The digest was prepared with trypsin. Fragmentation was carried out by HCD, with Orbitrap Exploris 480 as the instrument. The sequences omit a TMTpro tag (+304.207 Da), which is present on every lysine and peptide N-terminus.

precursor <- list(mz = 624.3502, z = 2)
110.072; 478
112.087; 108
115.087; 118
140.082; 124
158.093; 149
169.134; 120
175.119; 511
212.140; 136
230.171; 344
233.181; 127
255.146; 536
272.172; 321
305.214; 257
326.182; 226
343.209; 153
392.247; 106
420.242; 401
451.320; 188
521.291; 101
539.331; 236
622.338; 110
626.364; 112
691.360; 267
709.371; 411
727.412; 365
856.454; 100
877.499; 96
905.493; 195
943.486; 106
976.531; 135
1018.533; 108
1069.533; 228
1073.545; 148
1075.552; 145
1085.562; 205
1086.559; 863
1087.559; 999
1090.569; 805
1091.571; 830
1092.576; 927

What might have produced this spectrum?
SETSPVAPR (confidence 99%)

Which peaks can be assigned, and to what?
175.119,y1
272.172,y2
343.209,y3
539.331,y5
626.364,y6
727.412,y7
856.454,y8
392.247,b1
521.291,b2
622.338,b3
709.371,b4
905.493,b6
976.531,b7
158.093,y1-NH3
255.146,y2-NH3
326.182,y3-NH3
691.360,b4-H2O
877.499,a6
112.087,imm. R-NH3
305.214,cleaved tag

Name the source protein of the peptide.
Rap guanine nucleotide exchange factor 2 (Rapgef2, Q8CHG7), residues 1019 to 1027.

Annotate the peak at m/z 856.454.
m/z 856.454, ion y8, the last 8 residues (ETSPVAPR), charge 1+.

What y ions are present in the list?
y1, y2, y3, y5, y6, y7 and y8.

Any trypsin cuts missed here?
No, none.